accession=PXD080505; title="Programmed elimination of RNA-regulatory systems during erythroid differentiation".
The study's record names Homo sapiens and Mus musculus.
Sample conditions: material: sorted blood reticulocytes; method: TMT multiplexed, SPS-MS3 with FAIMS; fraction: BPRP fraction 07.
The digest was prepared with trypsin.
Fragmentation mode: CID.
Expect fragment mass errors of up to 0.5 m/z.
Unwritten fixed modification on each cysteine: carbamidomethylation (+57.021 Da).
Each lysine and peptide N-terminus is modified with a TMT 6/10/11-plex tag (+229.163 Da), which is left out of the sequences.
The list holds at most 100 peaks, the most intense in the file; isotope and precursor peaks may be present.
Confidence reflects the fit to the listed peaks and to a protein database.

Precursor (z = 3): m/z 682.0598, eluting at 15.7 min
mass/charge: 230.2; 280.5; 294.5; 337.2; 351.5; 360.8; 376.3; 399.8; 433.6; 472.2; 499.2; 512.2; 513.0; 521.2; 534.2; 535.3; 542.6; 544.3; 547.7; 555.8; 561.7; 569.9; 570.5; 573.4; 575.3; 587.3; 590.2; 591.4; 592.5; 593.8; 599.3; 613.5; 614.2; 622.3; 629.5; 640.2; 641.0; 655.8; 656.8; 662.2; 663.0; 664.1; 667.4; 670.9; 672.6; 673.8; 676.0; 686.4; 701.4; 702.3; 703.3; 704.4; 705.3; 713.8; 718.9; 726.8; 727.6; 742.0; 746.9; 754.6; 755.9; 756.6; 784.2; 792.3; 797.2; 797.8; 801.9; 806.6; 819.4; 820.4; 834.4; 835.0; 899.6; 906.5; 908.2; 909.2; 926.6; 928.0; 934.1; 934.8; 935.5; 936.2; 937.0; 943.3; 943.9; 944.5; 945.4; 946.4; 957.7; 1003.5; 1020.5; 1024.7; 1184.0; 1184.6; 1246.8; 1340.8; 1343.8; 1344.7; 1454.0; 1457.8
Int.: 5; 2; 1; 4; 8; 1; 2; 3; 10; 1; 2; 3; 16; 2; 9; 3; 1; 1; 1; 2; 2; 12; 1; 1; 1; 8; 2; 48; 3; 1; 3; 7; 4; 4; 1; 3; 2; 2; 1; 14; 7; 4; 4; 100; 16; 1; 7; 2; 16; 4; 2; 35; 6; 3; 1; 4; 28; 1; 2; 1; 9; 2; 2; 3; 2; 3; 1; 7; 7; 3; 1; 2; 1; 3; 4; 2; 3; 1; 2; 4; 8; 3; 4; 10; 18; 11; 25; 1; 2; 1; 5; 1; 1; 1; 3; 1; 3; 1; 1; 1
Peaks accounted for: y1 (376.3); b3^2 (399.8); b5^2 (513.0); y3 (534.2); y3 iso1 (535.3); b6^2 (569.9); b1 (587.3); y4 (591.4); y4 iso1 (592.5); b7^2 (613.5); b8-H2O^2 or b8-NH3^2 (662.2); b8^2 (670.9); y11^2 (672.6); b2 (701.4); b2 iso1 (702.3); y5 (704.4); y5 iso1 (705.3); b9^2 (727.6); b10^2 (755.9); b11^2 (806.6); y6 (819.4); y6 iso1 (820.4); y7 (906.5); y8 (1020.5); y10 (1246.8); y11 (1343.8); y11 iso1 (1344.7)
Peptide matches:
- KNPPENSDIGTGK, 99%
Modifications: only the fixed ones
Mass error: +0.3 ppm
Matched intensity: 61%
Bonds covered: 11 of 12
Protein's organism: Mus musculus
Precursor neutral mass: 2043.158 Da
Specificity: one end was not made by the enzyme